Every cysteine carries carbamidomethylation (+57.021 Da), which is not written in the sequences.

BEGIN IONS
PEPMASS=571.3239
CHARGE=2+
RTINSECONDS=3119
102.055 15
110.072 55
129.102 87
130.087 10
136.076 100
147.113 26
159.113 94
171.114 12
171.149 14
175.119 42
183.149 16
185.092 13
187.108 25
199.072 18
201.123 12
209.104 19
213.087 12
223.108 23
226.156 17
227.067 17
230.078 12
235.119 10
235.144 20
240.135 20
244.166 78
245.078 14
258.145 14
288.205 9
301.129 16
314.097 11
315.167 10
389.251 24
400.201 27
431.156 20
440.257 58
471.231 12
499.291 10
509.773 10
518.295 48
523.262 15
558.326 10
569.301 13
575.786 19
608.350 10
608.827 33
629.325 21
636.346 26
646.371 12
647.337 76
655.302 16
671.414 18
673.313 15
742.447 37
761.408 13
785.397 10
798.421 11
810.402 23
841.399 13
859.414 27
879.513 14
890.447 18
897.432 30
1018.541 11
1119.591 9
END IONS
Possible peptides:
- VYHALSNLPK, almost certain
PTMs: none
Precursor mass error: +3.6 ppm
Share of listed intensity explained: 37%
Observed mass: 1140.633 Da
Order not shown by the fragments: V1-Y2, S6-N7
Marked peaks: [(136.08, "imm. Y"), (129.10, "y1-H2O"), (244.17, "y2"), (440.26, "y8++"), (110.07, "imm. H"), (742.45, "y7"), (400.20, "b3"), (147.11, "y1"), (235.14, "a2"), (671.41, "y6"), (226.16, "y2-H2O"), (879.51, "y8"), (315.17, "internal LSN"), (785.40, "b7"), (130.09, "y1-NH3"), (558.33, "y5")]
Likely also present: EDSYEETIR [z=2] - y1 175.12, b2 245.08, y2 288.21, y3 389.25, y4 518.30, y5 647.34, y6 810.40, y7 897.43

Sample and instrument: Origin (species): Dreissena rostriformis bugensis. Sample details: material: digestive gland. Protein cleavage by trypsin. The instrument was Q Exactive HF-X.